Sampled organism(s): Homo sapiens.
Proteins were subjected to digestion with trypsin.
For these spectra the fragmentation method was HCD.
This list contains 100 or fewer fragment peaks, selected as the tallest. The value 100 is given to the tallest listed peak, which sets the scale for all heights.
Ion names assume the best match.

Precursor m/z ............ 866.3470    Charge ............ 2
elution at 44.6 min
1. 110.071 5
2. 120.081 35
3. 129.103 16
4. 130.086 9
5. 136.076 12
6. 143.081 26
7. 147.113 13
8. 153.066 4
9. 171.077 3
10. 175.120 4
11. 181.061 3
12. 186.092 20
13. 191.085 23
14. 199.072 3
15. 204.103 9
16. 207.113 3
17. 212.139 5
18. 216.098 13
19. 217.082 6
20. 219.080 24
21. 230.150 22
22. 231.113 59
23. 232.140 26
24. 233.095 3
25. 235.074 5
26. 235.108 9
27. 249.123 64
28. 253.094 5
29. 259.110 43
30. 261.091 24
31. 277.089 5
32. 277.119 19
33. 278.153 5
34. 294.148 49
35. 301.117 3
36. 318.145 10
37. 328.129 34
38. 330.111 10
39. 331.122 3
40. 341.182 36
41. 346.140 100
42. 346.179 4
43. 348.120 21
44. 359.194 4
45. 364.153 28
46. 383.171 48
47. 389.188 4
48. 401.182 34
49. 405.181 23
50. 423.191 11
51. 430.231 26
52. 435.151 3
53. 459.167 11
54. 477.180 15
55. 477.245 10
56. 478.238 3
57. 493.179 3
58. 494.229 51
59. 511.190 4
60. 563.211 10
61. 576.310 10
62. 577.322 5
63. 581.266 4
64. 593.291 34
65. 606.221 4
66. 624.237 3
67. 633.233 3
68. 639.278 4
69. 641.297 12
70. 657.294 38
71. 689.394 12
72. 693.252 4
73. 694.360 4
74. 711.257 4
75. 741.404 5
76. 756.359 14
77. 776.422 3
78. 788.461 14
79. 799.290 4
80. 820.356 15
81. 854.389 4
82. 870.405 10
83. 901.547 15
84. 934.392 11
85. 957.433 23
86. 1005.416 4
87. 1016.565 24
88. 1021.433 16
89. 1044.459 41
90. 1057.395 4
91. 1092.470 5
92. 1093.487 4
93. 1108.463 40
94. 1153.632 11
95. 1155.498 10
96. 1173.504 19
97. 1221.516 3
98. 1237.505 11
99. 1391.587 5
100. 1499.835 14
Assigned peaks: 120.08 is immonium F, 129.10 is y1-H2O, 130.09 is y1-NH3, 136.08 is immonium Y, 147.11 is y1, 191.09 is int. SM-CO, 199.07 is int. ES-H2O, 207.11 is int. FS-CO, 217.08 is int. ES, 219.08 is int. SM, 230.15 is y2-CH4SO, 233.10 is int. ME-CO, 235.11 is int. FS, 249.12 is a2, 259.11 is b2-H2O, 261.09 is int. ME, 277.12 is b2, 294.15 is y2, 330.11 is int. SME-H2O, 346.14 is b3-H2O, 348.12 is int. SME, 359.19 is y3-CH4SO, 364.15 is b3, 405.18 is y3-H2O, 423.19 is y3, 430.23 is y4-CH4SO, 477.18 is b4-H2O, 494.23 is y4, 511.19 is int. YAEM[Oxidation], 593.29 is y5-CH4SO, 606.22 is b5-H2O, 624.24 is b5, 639.28 is y5-H2O, 657.29 is y5, 693.25 is b6-H2O, 756.36 is y6-CH4SO, 820.36 is y6, 870.41 is y7-CH4SO, 934.39 is y7, 957.43 is y8-CH4SO, 1021.43 is y8, 1044.46 is y9-CH4SO, 1057.40 is b9-H2O, 1108.46 is y9, 1173.50 is y10-CH4SO, 1237.51 is y10, 1391.59 is y12-CH4SO
Best match: EFSMESSNYYAEM[Oxidation]K (near certain, 99%)
Cleavages seen: 12 of 13
Order not shown by the fragments: E1-F2